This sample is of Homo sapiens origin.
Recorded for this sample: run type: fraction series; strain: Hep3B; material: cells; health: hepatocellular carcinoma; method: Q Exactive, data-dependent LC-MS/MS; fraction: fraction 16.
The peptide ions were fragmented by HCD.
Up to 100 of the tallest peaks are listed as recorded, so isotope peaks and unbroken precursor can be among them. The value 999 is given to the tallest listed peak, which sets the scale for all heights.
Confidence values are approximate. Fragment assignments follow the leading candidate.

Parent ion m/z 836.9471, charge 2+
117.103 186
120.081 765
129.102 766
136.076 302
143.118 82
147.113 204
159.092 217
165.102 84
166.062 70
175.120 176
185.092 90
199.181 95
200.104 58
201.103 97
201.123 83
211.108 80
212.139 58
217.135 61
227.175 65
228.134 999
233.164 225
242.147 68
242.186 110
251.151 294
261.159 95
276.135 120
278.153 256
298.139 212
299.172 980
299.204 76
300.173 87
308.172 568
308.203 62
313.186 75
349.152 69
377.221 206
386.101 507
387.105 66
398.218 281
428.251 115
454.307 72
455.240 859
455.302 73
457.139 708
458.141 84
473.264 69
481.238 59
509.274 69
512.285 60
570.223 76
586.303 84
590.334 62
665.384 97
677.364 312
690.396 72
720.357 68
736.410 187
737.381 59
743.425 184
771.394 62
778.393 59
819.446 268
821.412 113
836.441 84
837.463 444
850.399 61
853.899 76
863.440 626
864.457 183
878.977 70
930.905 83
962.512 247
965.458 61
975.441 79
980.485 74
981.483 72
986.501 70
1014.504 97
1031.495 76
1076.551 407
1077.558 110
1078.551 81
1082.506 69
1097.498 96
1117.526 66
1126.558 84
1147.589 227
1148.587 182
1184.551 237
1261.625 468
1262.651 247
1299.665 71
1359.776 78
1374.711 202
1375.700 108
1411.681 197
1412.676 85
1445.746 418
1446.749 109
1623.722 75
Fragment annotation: 228.13 is b2+; 299.17 is b3+; 129.10 is y1-H2O+; 863.44 is y7+; 1261.63 is y11+; 1445.75 is y13+; 1076.55 is y9+; 677.36 is y6+; 278.15 is y2+; 962.51 is y8+; 1147.59 is y10+; 159.09 is immonium W; 377.22 is y3+; 147.11 is y1+; 1374.71 is y12+; 1148.59 is y10+ iso1; 1077.56 is y9+ iso1; 1446.75 is y13+ iso1; 300.17 is b3+ iso1; 211.11 is b2-NH3+; 313.19 is internal QAL; 509.27 is b5-NH3+; 590.33 is y5+; 778.39 is y14-H2O++
Leading candidate: VQALNANVWSNVVMK 99%
PTMs: none
Formula: C74H121N21O21S
Monoisotopic mass: 1671.8767 Da
Mass error: +1.8 ppm
Backbone bonds with an ion: 12 of 14
Protein: Alpha- and gamma-adaptin-binding protein p34 (AAGAB, Q6PD74)
Measured neutral mass: 1671.880 Da
Residues the ladder does not order: V1-Q2, N11-V12